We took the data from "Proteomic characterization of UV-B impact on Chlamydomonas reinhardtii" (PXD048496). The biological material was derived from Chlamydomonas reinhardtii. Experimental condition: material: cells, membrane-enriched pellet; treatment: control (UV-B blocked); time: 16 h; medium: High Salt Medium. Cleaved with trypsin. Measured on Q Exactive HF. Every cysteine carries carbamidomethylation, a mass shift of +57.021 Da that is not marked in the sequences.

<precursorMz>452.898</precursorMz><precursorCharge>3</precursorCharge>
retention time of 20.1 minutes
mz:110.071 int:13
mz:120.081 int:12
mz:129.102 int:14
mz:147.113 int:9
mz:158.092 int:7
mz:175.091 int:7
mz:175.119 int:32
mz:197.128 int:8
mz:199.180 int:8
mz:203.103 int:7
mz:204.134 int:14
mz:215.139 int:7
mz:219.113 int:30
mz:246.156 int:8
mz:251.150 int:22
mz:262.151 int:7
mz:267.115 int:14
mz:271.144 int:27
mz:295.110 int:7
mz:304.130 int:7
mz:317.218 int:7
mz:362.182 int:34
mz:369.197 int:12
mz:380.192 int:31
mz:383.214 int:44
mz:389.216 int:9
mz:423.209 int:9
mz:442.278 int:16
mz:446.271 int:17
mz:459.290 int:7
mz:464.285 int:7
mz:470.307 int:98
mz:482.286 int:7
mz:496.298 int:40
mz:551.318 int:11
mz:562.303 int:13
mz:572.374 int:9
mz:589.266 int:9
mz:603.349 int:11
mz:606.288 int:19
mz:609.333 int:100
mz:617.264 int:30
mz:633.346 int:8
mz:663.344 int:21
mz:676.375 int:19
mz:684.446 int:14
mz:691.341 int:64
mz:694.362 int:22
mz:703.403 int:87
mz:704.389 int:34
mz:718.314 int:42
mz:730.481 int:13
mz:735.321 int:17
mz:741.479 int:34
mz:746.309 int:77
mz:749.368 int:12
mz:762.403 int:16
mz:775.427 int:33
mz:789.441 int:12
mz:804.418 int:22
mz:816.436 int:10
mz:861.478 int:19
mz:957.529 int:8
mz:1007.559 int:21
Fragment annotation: 147.113 is y1 +K, 204.134 is y2 +G, 317.218 is y3 +I, 464.285 is y4 +F, 551.318 is y5 +S, 251.150 is b2 +HL, 380.192 is b3 +E, 606.288 is b5 +PE, 129.102 is y1-H2O, 362.182 is b3-H2O, 110.071 is imm H, 120.081 is imm F
Likeliest peptide: HLEPEEASFIGK, probability 0.90
Modified residues: none | Explained intensity: 14% | Backbone bonds with an ion: 8 of 11 | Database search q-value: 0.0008 | Protein's organism: Chlamydomonas reinhardtii | Measured neutral mass: 1355.672 Da